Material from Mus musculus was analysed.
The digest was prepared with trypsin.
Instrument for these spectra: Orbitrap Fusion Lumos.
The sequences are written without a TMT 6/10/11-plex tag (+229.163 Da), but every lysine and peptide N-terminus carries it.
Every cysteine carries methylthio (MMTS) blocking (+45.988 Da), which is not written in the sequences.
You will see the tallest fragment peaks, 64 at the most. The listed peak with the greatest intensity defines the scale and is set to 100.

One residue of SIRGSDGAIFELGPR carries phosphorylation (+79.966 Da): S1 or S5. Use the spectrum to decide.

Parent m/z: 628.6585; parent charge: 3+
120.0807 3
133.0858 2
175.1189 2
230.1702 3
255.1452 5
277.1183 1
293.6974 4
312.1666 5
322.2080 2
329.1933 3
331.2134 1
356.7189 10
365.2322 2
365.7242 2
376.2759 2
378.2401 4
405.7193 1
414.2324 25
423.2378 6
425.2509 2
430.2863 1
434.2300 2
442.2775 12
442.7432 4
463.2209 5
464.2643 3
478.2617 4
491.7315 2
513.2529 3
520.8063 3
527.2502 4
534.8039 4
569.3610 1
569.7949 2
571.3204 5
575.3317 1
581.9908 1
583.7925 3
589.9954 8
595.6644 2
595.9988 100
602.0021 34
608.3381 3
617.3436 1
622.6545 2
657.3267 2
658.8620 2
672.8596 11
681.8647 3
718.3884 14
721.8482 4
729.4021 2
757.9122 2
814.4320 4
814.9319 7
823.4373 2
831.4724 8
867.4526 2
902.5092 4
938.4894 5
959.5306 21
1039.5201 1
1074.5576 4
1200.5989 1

Evidence: b3^2 at 293.6974, b4^2 at 322.2080 and b2 at 430.2863. Fits S5. Does not fit S1. Modified at S5: SIRGS(+79.97)DGAIFELGPR.

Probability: 99%
Peak annotations: {"120.08": "immonium F", "175.12": "y1", "230.17": "intact tag", "255.15": "y2-NH3", "277.12": "internal-FE", "293.70": "b3^2", "312.17": "y3-NH3", "322.21": "b4^2", "329.19": "y3", "356.72": "b5-H3PO4^2", "414.23": "b6-H3PO4^2", "425.25": "y4-NH3", "430.29": "b2", "442.28": "y4", "442.74": "b7-H3PO4^2", "463.22": "b6^2", "478.26": "b8-H3PO4^2", "491.73": "b7^2", "527.25": "b8^2", "534.80": "b9-H3PO4^2", "569.36": "b3-NH3", "571.32": "y5", "583.79": "b9^2", "596.00": "parent-H3PO4^3", "608.34": "b10-H3PO4^2", "622.65": "parent-H2O^3", "657.33": "b10^2", "672.86": "b11-H3PO4^2", "718.39": "y6", "721.85": "b11^2", "729.40": "b12-H3PO4^2", "757.91": "b13-H3PO4^2", "831.47": "y7", "902.51": "y8", "959.53": "y9", "1074.56": "y10", "1200.60": "y12-H3PO4"}